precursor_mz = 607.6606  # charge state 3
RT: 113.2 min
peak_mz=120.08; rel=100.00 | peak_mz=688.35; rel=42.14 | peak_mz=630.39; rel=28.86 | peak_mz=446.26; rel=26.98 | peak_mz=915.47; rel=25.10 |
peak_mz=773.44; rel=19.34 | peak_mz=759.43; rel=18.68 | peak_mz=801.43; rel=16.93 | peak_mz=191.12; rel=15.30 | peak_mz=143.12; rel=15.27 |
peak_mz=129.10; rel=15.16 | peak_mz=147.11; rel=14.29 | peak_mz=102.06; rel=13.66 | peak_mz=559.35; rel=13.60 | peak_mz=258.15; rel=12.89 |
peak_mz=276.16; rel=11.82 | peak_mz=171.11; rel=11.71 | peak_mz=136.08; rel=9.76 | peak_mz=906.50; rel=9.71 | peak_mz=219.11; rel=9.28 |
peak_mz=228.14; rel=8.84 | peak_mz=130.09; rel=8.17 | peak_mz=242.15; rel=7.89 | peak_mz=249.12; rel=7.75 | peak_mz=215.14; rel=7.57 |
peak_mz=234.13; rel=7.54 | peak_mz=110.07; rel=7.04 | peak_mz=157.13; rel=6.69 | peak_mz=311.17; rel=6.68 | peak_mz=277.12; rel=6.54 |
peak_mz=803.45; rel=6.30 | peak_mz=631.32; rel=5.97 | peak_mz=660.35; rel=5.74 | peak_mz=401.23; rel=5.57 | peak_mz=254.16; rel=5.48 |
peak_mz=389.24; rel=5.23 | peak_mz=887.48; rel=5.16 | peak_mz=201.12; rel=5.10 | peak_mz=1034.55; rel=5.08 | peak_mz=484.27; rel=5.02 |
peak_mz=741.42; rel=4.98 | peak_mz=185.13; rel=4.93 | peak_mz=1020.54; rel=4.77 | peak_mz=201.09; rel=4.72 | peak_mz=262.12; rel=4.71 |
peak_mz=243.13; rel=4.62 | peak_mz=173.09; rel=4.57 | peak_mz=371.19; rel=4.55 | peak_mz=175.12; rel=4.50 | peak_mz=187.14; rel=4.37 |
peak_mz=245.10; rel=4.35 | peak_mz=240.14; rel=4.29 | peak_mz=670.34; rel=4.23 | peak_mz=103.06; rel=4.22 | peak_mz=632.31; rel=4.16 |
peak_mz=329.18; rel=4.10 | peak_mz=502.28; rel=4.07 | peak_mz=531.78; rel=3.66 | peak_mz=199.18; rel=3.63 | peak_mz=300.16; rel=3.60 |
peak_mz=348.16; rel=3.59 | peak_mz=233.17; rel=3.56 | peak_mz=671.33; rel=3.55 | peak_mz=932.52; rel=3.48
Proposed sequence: RPFTEGLNFEAIGLEK
Conf.: 0.99
Other candidates: none close
Calculated mass: 1819.9468 Da
Bonds covered: 14 of 15
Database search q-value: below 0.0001
Organism: Candida albicans
Measured neutral mass: 1819.960 Da
Order taken from the database: R1-P2
What each peak is:
| m/z | ion |
|---|---|
| 102.06 | immonium E |
| 120.08 | immonium F |
| 129.10 | y1-18 |
| 130.09 | y1-17 |
| 143.12 | internal GL-28 |
| 147.11 | y1 |
| 157.13 | internal AI-28 |
| 171.11 | internal GL |
| 173.09 | internal EA-28 |
| 185.13 | internal AI |
| 201.09 | internal EA |
| 215.14 | internal LE-28 |
| 228.14 | internal LN |
| 234.13 | internal NF-28 |
| 242.15 | internal AIG |
| 243.13 | internal LE |
| 249.12 | internal FT |
| 254.16 | b2 |
| 258.15 | y2-18 |
| 262.12 | internal NF |
| 276.16 | y2 |
| 277.12 | internal FE |
| 300.16 | internal EGL |
| 348.16 | internal FEA |
| 371.19 | internal EAIG |
| 389.24 | y3 |
| 401.23 | b3 |
| 446.26 | y4 |
| 484.27 | b4-18 |
| 502.28 | b4 |
| 531.78 | b9^2 |
| 559.35 | y5 |
| 630.39 | y6 |
| 631.32 | b5 |
| 660.35 | y12^2 |
| 670.34 | b6-18 |
| 688.35 | b6 |
| 741.42 | y7-18 |
| 759.43 | y7 |
| 773.44 | a7 |
| 801.43 | b7 |
| 887.48 | a8 |
| 906.50 | y8 |
| 915.47 | b8 |
| 1020.54 | y9 |

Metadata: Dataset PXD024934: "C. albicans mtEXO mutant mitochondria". Source organism: Candida albicans. Recorded for this sample: material: isolated mitochondria; extract: FASP trypsin digest. Peptides were produced with trypsin as the protease. Instrument and fragmentation method: LTQ Orbitrap Elite, HCD.